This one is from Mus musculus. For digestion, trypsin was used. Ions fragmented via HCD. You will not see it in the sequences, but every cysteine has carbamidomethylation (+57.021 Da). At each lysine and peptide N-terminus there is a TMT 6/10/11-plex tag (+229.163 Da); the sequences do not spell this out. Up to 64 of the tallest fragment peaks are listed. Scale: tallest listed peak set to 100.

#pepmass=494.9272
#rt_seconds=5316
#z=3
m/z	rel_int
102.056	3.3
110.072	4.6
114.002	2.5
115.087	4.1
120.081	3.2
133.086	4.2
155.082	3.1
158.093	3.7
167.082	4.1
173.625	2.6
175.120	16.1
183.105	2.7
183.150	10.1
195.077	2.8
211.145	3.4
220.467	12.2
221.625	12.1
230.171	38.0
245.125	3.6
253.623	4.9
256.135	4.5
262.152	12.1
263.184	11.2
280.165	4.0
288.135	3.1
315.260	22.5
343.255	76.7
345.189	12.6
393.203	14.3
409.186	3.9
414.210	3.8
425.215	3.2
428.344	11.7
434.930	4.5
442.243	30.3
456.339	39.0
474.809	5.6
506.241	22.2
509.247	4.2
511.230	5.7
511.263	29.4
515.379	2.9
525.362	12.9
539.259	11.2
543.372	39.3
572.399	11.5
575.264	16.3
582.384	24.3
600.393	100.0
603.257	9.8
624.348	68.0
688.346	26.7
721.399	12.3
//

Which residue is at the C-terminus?
Arginine, R.

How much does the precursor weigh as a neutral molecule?
The neutral mass is 1481.760 Da, from (m/z − 1.00728) × 3.

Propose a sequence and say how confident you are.
LISGPLS[+79.9663]PM[+15.9949]SR (prob. 0.99)

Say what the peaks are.
ion	m/z
y1 +R	175.120
y2 +S	262.152
y3 +M[+15.9949]	409.186
y4 +P	506.241
y4++	253.623
b1 +L	343.255
b2 +I	456.339
b3 +S	543.372
b4 +G	600.393
y1-NH3	158.093
y2-NH3	245.125
y3-CH4SO	345.189
y4-CH4SO	442.243
y4-CH4SO++	221.625
y5-H3PO4	575.264
y5-H3PO4++	288.135
y6-H3PO4	688.346
y7-H3PO4++	393.203
b3-H2O	525.362
b4-H2O	582.384
a1	315.260
a2	428.344
a3	515.379
a4	572.399
int(GP)	155.082
int(PL-CO)	183.150
int(PL)	211.145
tag ion	230.171